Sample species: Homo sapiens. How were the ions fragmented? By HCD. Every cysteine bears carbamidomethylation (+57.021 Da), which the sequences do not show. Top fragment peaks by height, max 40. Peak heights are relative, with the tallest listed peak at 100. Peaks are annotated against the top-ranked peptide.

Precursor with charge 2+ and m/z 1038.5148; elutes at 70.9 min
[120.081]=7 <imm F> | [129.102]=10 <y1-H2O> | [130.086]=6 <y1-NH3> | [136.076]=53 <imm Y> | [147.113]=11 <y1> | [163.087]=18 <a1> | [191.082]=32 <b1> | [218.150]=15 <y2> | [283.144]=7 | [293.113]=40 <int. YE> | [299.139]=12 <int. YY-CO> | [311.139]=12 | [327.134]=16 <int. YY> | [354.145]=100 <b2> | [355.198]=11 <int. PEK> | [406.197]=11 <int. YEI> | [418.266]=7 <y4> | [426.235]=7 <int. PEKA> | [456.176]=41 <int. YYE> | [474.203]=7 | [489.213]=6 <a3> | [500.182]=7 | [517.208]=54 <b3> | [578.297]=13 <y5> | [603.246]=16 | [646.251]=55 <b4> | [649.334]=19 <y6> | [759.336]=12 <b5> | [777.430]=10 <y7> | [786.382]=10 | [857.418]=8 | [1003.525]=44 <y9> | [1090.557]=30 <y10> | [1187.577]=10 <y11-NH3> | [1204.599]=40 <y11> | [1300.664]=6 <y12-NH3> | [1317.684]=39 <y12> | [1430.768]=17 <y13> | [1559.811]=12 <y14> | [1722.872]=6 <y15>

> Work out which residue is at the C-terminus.
K, that is, lysine.

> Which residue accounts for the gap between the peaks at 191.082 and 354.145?
The spacing comes out at 163.063. That corresponds to tyrosine (Y), residue mass 163.063.

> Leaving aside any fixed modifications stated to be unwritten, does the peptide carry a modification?
The answer is yes: carbamylation on the N-terminus.

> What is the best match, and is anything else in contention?
[+43.0058]-FYYEILNSPEKACSLAK
Probability: 0.99

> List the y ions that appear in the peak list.
y1, y2, y4, y5, y6, y7, y9, y10, y11, y12, y13, y14 and y15.

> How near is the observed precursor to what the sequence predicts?
Calc. m/z 1038.5090, error +5.6 ppm.

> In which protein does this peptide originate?
14-3-3 protein beta/alpha (YWHAB, P31946), residues 179 to 195; it is shared, with other genes numbering 1.

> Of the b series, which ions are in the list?
b1, b2, b3, b4 and b5.